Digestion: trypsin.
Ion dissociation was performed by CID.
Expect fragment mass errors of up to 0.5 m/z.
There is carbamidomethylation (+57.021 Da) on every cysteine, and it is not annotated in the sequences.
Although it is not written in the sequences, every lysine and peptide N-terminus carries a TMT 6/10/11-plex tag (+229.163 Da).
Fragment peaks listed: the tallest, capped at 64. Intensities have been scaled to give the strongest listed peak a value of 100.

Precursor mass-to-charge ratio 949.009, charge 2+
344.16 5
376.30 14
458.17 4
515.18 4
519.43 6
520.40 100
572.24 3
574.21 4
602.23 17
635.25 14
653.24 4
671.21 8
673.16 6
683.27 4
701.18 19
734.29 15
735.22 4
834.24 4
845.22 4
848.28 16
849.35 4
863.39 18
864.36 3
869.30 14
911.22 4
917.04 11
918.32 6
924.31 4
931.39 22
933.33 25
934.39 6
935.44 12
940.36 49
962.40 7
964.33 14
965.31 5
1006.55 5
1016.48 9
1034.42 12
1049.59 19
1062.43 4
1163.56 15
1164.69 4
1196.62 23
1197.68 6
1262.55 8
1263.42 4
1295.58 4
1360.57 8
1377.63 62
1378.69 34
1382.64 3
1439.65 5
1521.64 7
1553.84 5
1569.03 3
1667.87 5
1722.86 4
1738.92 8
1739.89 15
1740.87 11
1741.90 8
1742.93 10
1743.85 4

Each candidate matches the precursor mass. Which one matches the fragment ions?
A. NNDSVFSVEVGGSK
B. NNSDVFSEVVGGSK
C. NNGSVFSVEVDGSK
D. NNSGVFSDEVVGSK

Answer: C

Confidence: secure
Labelled peaks: y1+ 376.30, y3+ 520.40, y4+ 635.25, y5+ 734.29, y6+ 863.39, y7+ 962.40, y8+ 1049.59, y9+ 1196.62, y10+ 1295.58, y11+ 1382.64, y12+ 1439.65, y13+ 1553.84, b1+ 344.16, b2+ 458.17, b3+ 515.18, b4+ 602.23, b5+ 701.18, b6+ 848.28, b7+ 935.44, b8+ 1034.42, b9+ 1163.56, b10+ 1262.55, b11+ 1377.63, b13+ 1521.64, b5-H2O+ 683.27, b7-NH3+ 918.32, b8-H2O+ 1016.48, b11-NH3+ 1360.57, a4+ 574.21, a8+ 1006.55, precursor-H2O++ 940.36, y5+ 13C 735.22, b6+ 13C 849.35, y6+ 13C 864.36, b9+ 13C 1164.69, y9+ 13C 1197.68, b10+ 13C 1263.42, b11+ 13C 1378.69